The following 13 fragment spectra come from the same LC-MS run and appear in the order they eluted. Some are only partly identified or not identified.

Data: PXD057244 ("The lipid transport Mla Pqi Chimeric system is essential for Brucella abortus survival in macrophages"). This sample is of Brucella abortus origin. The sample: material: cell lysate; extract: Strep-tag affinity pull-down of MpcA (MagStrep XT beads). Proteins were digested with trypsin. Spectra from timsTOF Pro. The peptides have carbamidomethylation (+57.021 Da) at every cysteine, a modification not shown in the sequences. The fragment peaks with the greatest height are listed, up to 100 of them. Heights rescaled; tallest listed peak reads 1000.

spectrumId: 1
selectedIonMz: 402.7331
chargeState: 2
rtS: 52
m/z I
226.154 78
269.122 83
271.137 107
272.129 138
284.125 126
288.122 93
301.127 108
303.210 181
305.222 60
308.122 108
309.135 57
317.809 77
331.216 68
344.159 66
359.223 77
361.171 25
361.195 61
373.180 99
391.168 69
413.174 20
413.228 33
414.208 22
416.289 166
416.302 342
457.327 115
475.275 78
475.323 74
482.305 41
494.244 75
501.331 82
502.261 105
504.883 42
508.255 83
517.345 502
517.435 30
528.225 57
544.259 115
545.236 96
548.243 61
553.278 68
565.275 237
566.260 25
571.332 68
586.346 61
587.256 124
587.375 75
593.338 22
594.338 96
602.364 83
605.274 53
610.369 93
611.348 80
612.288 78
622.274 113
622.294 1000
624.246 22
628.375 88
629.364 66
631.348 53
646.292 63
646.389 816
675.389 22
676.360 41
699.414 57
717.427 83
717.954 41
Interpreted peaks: y2 +KR (303.210) | y3 +L (416.302) | y4 +T (517.345) | y5 +E (646.389) | y6 +A (717.427) | y6(2+) (359.223) | b3 +SAE (288.122) | b5 +TL (502.261) | y5-18 (628.375) | y5-17 (629.364) | y6-18 (699.414)
Likeliest peptide: SAETLKR
Assignment confidence: near certain
Error: +1.9 ppm
Bonds covered: 5 of 6
Protein's organism: Brucella abortus
Precursor neutral mass: 803.452 Da
Residues whose order the peaks leave open: K6-R7

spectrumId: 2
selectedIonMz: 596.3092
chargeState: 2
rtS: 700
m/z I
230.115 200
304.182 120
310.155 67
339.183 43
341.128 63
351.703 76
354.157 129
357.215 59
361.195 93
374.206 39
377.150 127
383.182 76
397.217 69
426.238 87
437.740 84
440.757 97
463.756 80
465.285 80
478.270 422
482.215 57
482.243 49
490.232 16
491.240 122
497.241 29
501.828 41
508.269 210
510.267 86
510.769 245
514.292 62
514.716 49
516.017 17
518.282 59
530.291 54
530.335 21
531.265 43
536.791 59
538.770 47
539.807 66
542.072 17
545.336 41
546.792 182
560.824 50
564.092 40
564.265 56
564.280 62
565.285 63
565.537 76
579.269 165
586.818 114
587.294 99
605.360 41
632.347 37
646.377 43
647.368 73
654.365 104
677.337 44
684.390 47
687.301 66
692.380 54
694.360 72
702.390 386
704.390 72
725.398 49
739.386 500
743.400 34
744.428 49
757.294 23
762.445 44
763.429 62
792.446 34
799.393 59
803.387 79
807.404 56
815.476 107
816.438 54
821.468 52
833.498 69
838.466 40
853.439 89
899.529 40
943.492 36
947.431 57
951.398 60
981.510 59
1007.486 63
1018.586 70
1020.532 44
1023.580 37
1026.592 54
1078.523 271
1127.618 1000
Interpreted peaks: y5 (530.335) | y7 +GD (702.390) | y7(2+) (351.703) | y8 +I (815.476) | y10(2+) +GM[Oxidation] (510.267) | b3 +TAG (230.115) | b4 +M[Oxidation] (377.150) | b5 +I (490.232) | y7-18 (684.390) | y10-64(2+) (478.270) | y11-18(2+) (536.791) | b5-64 (426.238)
Likeliest peptide: TAGM[Oxidation]IGDVKGAR
Assignment confidence: very likely
Error: -3.3 ppm
Bonds covered: 5 of 11
Protein's organism: Brucella abortus
Precursor neutral mass: 1190.604 Da
Residues whose order the peaks leave open: T1-A2, G6-D7, V8-R12

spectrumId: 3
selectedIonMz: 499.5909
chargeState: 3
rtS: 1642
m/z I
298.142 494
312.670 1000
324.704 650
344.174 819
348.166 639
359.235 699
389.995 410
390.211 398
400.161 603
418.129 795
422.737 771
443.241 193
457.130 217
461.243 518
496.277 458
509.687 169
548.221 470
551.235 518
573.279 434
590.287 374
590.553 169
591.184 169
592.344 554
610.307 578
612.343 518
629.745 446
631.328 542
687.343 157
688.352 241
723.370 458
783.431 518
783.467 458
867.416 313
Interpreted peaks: y3 +TNR (390.211) | y4 +A (461.243) | y5 +E (590.287) | y6 +P (687.343) | y6(2+) (344.174) | b5 (610.307) | y4-18 (443.241) | b3-18 (348.166) | PEA internal (298.142)
Likeliest peptide: IDHLMLSPEATNR
Assignment confidence: very likely
Error: +3.7 ppm
Bonds covered: 5 of 12
Protein's organism: Brucella abortus
Precursor neutral mass: 1495.751 Da
Residues whose order the peaks leave open: I1-M5, L6-S7, T11-R13

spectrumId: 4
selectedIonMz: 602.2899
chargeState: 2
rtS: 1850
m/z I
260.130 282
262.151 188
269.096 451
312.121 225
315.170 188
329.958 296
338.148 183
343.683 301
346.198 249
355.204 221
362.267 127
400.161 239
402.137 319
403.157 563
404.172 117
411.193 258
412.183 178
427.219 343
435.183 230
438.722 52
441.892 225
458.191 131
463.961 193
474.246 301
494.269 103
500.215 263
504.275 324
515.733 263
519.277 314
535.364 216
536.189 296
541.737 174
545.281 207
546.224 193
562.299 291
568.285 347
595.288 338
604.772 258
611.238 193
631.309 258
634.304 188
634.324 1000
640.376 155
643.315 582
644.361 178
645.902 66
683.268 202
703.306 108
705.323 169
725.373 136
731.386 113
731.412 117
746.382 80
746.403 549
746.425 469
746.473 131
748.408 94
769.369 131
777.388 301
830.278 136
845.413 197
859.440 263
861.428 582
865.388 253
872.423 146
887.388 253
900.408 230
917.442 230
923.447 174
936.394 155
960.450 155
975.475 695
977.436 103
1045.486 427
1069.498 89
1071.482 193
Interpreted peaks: y2 +SR (262.151) | y4 +EI (504.275) | y6 +IE (746.403) | y7 +D (861.428) | y8 +N (975.475) | b4 (458.191) | a3 (315.170)
Likeliest peptide: DLNDIEEISR
Assignment confidence: very likely
Error: -10.5 ppm
Bonds covered: 5 of 9
Protein's organism: Brucella abortus
Precursor neutral mass: 1202.565 Da
Residues whose order the peaks leave open: D1-L2, I5-E6, E7-I8, S9-R10

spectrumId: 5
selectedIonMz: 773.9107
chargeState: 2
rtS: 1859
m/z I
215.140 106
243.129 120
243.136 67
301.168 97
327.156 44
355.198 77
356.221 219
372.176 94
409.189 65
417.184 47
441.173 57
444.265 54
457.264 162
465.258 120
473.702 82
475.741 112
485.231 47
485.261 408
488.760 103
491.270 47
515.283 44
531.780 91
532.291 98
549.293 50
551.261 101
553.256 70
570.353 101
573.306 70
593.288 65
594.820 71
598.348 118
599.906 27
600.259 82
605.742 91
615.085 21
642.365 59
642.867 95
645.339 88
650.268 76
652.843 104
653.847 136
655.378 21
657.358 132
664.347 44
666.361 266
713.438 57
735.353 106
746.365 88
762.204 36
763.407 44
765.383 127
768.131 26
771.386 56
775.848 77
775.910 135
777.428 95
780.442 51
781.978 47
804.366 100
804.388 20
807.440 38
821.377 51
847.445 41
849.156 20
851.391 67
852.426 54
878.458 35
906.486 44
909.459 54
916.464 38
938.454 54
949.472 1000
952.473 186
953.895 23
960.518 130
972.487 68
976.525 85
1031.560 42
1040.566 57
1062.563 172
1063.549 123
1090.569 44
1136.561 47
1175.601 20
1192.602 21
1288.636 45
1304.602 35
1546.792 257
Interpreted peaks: y5 (515.283) | y8 +AEH (852.426) | y9 +P (949.472) | y10 +I (1062.563) | y10(2+) (531.780) | y12(2+) +IE (652.843) | b2 +IE (243.136) | b3 +I (356.221) | b4 +E (485.261) | b5 +I (598.348) | a2 (215.140) | a4 (457.264) | a5 (570.353) | prec-17(2+) (765.383) | EIE internal (372.176)
Likeliest peptide: IEIEIPAEHPAAEK
Assignment confidence: very likely
Error: +1.9 ppm
Bonds covered: 6 of 13
Protein's organism: Brucella abortus
Precursor neutral mass: 1545.807 Da
Residues whose order the peaks leave open: I1-E2, A7-H9, P10-K14
Probable second peptide in the scan: AALSNNAQIITM[Oxidation]GAR (2+), giving y5 (551.261) | y6 (664.347) | y7 (777.428) | y9 (976.525) | y10 (1090.569)

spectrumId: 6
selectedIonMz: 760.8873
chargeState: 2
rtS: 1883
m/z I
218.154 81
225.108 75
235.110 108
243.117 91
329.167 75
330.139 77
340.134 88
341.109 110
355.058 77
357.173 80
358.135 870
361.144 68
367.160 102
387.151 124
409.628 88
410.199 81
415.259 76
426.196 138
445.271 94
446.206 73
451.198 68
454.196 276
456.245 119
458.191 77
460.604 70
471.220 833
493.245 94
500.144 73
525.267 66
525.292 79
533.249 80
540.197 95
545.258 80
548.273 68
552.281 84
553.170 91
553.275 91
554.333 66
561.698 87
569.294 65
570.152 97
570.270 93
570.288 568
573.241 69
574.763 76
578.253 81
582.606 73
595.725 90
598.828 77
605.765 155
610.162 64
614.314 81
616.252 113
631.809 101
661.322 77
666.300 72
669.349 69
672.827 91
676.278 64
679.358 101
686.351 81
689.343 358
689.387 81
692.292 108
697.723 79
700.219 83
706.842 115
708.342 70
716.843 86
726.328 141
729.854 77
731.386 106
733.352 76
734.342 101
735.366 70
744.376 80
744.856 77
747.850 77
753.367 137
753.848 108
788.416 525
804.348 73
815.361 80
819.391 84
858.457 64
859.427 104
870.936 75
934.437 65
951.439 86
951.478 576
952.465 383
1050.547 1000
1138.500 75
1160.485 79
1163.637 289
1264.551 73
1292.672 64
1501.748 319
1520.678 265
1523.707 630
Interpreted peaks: y7 (689.343) | y8 +V (788.416) | y9 +Y (951.478) | y10 +V (1050.547) | y11 +L (1163.637) | y12 +E (1292.672) | b3 +NNE (358.135) | b4 +L (471.220) | b5 +V (570.288) | b6 +Y (733.352) | b3-17 (341.109) | b4-17 (454.196) | b5-18 (552.281) | a3 (330.139) | NELV internal (456.245)
Likeliest peptide: NNELVYVDEAGVAK
Assignment confidence: near certain
Error: +5.4 ppm
Bonds covered: 6 of 13
Protein's organism: Brucella abortus
Precursor neutral mass: 1519.760 Da
Residues whose order the peaks leave open: D8-K14

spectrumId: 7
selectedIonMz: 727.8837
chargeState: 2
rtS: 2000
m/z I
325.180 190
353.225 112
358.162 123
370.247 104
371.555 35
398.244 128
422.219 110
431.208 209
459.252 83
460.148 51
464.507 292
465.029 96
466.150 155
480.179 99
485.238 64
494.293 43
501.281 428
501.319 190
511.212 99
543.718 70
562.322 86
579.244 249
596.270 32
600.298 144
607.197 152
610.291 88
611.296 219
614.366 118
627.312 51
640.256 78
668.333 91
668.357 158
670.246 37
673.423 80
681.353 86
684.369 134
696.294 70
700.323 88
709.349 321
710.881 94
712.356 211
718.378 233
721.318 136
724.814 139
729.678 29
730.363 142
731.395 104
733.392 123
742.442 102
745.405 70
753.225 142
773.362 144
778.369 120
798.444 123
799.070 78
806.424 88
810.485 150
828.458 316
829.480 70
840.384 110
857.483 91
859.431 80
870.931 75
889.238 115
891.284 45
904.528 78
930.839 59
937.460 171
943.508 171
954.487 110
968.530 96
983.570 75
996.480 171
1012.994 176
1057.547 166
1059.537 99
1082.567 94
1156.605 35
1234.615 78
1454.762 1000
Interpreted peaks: y5 (501.281) | y6 +I (614.366) | y8 +VD (828.458) | y10 +DN (1057.547) | y11 +V (1156.605) | b5 (398.244) | b7 +DN (627.312) | b10 +VDI (954.487) | y7-17 (712.356) | b7-17 (610.291) | b8-17 (709.349) | b10-17 (937.460) | a5 (370.247) | prec (1454.762)
Likeliest peptide: AGIGVDNVDIPAASR
Assignment confidence: very likely
Error: +0.2 ppm
Bonds covered: 5 of 14
Protein's organism: Brucella abortus
Precursor neutral mass: 1453.753 Da
Residues whose order the peaks leave open: A1-G4, D6-N7, V8-D9, P11-R15

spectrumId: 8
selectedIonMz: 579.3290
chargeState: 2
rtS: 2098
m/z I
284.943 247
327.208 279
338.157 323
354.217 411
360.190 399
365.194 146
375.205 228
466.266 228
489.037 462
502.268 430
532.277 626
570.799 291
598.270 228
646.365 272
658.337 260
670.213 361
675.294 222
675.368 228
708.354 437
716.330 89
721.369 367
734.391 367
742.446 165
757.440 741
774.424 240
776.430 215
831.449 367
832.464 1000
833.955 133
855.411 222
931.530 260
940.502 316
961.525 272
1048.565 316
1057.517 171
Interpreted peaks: y5 (675.368) | y6 +V (774.424) | y7 +G (831.449) | b3 +LNV (327.208) | y5-17 (658.337) | b5-17 (466.266)
Likeliest peptide: LNVGVNCIIR
Assignment confidence: very likely
Error: +4.1 ppm
Bonds covered: 3 of 9
Protein's organism: Brucella abortus
Precursor neutral mass: 1156.643 Da
Residues whose order the peaks leave open: L1-V3, N6-R10

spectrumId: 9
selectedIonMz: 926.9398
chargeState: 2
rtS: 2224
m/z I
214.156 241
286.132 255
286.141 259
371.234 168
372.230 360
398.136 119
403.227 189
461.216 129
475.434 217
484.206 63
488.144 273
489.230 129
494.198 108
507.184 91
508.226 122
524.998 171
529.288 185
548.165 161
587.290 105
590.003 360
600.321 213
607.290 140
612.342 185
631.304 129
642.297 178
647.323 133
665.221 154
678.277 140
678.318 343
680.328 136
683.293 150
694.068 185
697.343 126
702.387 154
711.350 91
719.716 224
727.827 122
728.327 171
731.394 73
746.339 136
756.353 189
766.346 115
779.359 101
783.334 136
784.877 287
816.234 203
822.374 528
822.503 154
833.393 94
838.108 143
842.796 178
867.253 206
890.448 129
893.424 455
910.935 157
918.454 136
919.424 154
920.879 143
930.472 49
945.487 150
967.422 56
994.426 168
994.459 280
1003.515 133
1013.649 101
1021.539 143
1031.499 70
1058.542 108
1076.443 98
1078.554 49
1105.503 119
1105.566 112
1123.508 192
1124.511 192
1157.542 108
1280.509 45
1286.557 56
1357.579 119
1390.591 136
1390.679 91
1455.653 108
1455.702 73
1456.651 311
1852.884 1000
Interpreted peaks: y3 +DLR (403.227) | y5 +GM[Oxidation] (607.290) | y6 +A (678.318) | y8 +GS (822.374) | y9 +A (893.424) | y10 +T (994.459) | y11 +E (1123.508) | y12 +Y (1286.557) | y13 +A (1357.579) | y14(2+) +P (727.827) | b3 +GLD (286.141) | b10 (1031.499) | y10-17(2+) (489.230) | y11-18 (1105.503) | b12-18 (1157.542) | y14(2+) M+1 (728.327) | y11 M+1 (1124.511)
Likeliest peptide: GLDLPAYETAGSAGM[Oxidation]DLR
Assignment confidence: near certain
Error: -1.2 ppm
Bonds covered: 11 of 17
Protein's organism: Brucella abortus
Precursor neutral mass: 1851.865 Da
Residues whose order the peaks leave open: G1-D3, G11-S12, G14-M15, D16-R18

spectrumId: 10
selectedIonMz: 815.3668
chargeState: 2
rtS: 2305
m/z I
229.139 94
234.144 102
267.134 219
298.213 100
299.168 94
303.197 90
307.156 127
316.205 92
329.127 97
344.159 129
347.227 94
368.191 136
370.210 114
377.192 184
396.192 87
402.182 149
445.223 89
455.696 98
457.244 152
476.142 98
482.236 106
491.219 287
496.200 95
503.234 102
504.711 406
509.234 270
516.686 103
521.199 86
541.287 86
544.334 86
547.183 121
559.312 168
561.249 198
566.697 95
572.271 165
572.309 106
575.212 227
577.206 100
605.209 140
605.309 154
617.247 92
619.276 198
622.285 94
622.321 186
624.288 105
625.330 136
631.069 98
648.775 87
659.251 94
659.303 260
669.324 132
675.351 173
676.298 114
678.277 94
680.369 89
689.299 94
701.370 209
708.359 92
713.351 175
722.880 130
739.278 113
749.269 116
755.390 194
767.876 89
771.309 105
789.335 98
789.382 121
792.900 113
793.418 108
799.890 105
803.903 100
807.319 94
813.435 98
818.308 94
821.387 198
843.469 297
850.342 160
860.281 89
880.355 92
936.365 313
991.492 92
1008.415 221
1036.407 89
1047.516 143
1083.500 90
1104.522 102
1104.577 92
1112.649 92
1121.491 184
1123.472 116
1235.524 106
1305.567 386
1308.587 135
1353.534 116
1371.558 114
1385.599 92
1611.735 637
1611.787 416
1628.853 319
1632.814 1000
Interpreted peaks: y2 +TF (267.134) | y5 +NAG (509.234) | y6 +L (622.321) | b5 (457.244) | b6 +D (572.271) | b7 +S (659.303) | b10 +MM[Oxidation]A (1008.415) | b11 +L (1121.491) | b12 +N (1235.524) | y5-18 (491.219) | y7-18 (675.351) | y14-17 (1371.558) | b4-18 (368.191)
Likeliest peptide: IQSGADSMM[Oxidation]ALNAGTF
Assignment confidence: toss-up
Close rivals: IQSGADSM[Oxidation]MALNAGTF (long shot)
Too few site-determining ions to place the modification firmly.
Protein's organism: Brucella abortus
Precursor neutral mass: 1628.719 Da

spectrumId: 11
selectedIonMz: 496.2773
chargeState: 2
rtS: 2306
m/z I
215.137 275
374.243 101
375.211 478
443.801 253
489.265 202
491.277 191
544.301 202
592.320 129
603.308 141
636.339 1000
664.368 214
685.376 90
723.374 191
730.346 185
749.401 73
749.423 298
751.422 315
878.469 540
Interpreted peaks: y3 +NLK (374.243) | y4 +D (489.265) | y5 +F (636.339) | y6 +L (749.423) | y6(2+) (375.211) | y7 +E (878.469) | a2 (215.137)
Likeliest peptide: IELFDNLK
Assignment confidence: near certain
Error: +1.5 ppm
Bonds covered: 5 of 7
Protein's organism: Brucella abortus
Precursor neutral mass: 990.540 Da
Residues whose order the peaks leave open: N6-K8

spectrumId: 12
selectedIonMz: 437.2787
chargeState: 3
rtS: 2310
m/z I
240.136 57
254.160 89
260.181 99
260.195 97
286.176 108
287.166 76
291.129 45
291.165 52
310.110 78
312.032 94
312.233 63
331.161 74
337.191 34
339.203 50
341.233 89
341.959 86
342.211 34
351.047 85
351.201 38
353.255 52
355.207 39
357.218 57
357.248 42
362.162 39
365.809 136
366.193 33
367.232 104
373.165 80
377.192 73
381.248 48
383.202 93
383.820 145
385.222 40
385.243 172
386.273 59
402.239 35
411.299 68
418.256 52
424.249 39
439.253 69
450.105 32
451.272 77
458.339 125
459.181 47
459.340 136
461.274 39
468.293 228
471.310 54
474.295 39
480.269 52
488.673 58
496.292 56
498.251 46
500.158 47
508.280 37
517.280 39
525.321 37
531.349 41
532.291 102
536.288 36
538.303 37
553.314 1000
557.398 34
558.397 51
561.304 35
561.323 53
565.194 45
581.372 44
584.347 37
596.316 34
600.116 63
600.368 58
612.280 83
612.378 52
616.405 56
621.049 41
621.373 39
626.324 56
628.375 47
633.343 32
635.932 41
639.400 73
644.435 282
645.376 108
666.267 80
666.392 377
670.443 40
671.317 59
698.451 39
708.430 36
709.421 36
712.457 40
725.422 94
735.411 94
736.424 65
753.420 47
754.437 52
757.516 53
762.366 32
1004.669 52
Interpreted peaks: y2 +LK (260.195) | y4 +VV (458.339) | y5 +V (557.398) | y6 +S (644.435) | y7 +L (757.516) | y11(3+) (385.243) | b2 +RP (254.160) | b3 +E (383.202) | b4 +L (496.292) | b5 +G (553.314) | b6 +L (666.392) | b7 +S (753.420) | b4-17(2+) (240.136) | b5-17 (536.288) | b7-18 (735.411) | a3 (355.207) | a4 (468.293) | SVV internal (286.176)
Likeliest peptide: RPELGLSVVVLK
Assignment confidence: near certain
Error: +1.0 ppm
Bonds covered: 9 of 11
Protein's organism: Brucella abortus
Precursor neutral mass: 1308.814 Da
Residues whose order the peaks leave open: L11-K12

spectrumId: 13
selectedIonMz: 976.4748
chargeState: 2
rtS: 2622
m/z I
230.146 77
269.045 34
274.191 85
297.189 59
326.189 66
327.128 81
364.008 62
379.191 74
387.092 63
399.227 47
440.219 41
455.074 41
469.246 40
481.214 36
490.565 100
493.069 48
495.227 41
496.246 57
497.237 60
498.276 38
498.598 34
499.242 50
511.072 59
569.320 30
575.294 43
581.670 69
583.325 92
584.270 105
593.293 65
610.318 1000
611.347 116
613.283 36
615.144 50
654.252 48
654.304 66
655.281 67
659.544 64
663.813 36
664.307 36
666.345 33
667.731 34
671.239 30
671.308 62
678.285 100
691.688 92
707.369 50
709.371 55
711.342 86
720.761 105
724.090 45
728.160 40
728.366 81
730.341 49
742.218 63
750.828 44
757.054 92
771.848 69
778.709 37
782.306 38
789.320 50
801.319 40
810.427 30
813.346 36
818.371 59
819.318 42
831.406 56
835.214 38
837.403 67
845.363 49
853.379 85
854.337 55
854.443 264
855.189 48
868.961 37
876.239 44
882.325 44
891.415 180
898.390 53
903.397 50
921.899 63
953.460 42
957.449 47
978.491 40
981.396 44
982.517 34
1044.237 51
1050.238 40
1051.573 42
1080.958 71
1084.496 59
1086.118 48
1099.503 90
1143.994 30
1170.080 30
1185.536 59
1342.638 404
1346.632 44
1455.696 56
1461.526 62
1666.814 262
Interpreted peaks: y6 (730.341) | y7 +D (845.363) | y12 (1342.638) | y13 +I (1455.696) | y13(2+) (728.366) | y15 +PN (1666.814) | y16(2+) +D (891.415) | b5 (497.237) | b6 +I (610.318) | b7 +P (707.369) | b8 +F (854.443) | y2-18 (230.146) | b6-17 (593.293) | b8-17 (837.403) | DPN internal (327.128)
Likeliest peptide: GIDPNIPFPVGDDGFYTK
Assignment confidence: very likely
Error: -0.7 ppm
Bonds covered: 8 of 17
Protein's organism: Brucella abortus
Precursor neutral mass: 1950.935 Da
Residues whose order the peaks leave open: G1-I2, P4-N5, P9-G11, D13-K18